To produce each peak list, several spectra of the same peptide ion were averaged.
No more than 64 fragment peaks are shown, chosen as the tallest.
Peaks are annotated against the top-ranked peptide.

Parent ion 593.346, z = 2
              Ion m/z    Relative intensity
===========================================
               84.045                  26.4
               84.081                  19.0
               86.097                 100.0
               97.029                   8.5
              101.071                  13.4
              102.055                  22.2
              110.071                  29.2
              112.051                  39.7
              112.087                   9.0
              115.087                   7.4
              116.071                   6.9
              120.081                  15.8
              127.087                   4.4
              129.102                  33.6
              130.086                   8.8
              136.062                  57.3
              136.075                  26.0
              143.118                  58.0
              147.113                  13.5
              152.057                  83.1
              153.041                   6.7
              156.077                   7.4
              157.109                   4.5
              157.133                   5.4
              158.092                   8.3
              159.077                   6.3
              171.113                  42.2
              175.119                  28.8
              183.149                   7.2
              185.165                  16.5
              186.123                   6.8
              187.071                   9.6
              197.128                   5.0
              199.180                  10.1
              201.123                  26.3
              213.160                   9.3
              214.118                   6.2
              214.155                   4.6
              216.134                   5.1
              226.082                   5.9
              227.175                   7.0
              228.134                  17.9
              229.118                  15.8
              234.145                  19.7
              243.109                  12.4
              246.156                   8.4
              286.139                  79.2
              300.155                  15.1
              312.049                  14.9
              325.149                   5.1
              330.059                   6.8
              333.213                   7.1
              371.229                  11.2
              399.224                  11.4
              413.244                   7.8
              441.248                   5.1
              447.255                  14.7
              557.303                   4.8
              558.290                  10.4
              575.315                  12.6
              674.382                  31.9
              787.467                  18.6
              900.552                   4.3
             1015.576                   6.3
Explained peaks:
| m/z | ion |
|---|---|
| 147.113 | y1 +K |
| 234.145 | y2 +S |
| 333.213 | y3 +V |
| 447.255 | y4 +N |
| 575.315 | y5 +Q |
| 674.382 | y6 +V |
| 787.467 | y7 +I |
| 900.552 | y8 +L |
| 1015.576 | y9 +D |
| 171.113 | b2 +VA |
| 286.139 | b3 +D |
| 399.224 | b4 +L |
| 129.102 | y1-H2O |
| 130.086 | y1-NH3 |
| 216.134 | y2-H2O |
| 557.303 | y5-H2O |
| 558.290 | y5-NH3 |
| 143.118 | a2 |
| 371.229 | a4 |
| 300.155 | int. ADL |
| 413.244 | int. ADLI |
| 441.248 | int. VQNV |
| 84.045 | imm. Q-NH3 |
| 84.081 | imm. K-NH3 |
| 86.097 | imm. L/I |
| 101.071 | imm. Q |
Call: VADLIVQNVSK
Probability correct: 0.99
PTMs: none
Elemental formula: C52H92N14O17
Calculated mass: 1184.6765 Da
Bonds covered: 9 of 10
Order not fixed by the main ion series: V1-A2

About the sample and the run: The sample originates from Escherichia coli. These are HCD spectra.